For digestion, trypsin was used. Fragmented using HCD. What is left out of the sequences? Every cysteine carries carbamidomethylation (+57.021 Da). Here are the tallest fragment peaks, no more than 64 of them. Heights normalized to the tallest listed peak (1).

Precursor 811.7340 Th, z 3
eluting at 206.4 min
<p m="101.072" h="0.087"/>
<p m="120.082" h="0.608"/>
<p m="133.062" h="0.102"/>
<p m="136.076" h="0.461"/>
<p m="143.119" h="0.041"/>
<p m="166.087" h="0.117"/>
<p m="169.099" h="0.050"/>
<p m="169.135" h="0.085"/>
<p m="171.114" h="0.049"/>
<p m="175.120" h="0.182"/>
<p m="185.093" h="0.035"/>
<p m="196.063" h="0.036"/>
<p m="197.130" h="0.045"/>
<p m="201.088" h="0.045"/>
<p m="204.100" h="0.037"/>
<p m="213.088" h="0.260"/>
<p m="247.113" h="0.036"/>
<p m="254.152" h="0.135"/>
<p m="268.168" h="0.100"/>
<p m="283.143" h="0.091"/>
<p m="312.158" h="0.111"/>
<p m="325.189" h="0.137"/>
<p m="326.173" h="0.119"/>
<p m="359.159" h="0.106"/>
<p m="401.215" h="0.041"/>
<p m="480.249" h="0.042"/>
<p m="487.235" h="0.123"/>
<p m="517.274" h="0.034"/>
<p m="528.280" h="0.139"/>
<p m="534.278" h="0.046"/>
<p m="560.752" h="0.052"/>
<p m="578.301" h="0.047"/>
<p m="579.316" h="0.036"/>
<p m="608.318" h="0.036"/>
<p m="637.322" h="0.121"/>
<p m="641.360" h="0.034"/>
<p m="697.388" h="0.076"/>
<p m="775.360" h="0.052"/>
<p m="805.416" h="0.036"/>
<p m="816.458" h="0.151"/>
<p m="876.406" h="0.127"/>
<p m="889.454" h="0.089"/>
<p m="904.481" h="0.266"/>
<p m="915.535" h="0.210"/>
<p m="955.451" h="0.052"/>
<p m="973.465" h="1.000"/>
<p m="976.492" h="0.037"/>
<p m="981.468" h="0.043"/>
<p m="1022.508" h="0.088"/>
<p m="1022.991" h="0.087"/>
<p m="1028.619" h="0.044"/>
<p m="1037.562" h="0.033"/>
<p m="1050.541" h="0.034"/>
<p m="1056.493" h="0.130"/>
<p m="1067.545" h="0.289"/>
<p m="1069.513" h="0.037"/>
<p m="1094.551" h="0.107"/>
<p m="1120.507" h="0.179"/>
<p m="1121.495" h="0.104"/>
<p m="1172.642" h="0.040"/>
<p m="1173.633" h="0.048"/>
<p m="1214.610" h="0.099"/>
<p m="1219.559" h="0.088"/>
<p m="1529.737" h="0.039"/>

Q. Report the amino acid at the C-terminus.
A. R (arginine).

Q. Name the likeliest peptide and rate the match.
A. DPIPDVPAVYFVM[+15.9949]PTEENIDR
Est. probability: 0.99

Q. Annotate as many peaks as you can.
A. 120.082 = imm. F | 136.076 = imm. Y | 143.119 = internal AV-CO | 169.099 = internal PA | 169.135 = internal VP-CO | 171.114 = internal AV | 175.120 = y1+ | 185.093 = a2+ | 197.130 = internal VP | 213.088 = b2+ | 247.113 = internal VM[+15.9949] | 268.168 = internal VPA | 312.158 = internal PDV | 326.173 = b3+ | 480.249 = internal PDVPA | 487.235 = y8++ | 517.274 = y4+ | 560.752 = y9++ | 578.301 = internal PAVYF | 579.316 = internal PDVPAV | 637.322 = b6+ | 775.360 = y6+ | 805.416 = b8+ | 876.406 = y7+ | 904.481 = b9+ | 955.451 = y8-H2O+ | 973.465 = y8+ | 1067.545 = b10+ | 1120.507 = y9+ | 1214.610 = b11+ | 1219.559 = y10+

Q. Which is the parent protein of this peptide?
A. Sec1 family domain-containing protein 1 (SCFD1, Q8WVM8), residues 81 to 101.

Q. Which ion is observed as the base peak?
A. At m/z 973.465 the ion is y8+, which denotes the last 8 residues (PTEENIDR), charge 1+.

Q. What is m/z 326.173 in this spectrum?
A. m/z 326.173 is assigned as b3+, that is, the first 3 residues (DPI), charge 1+.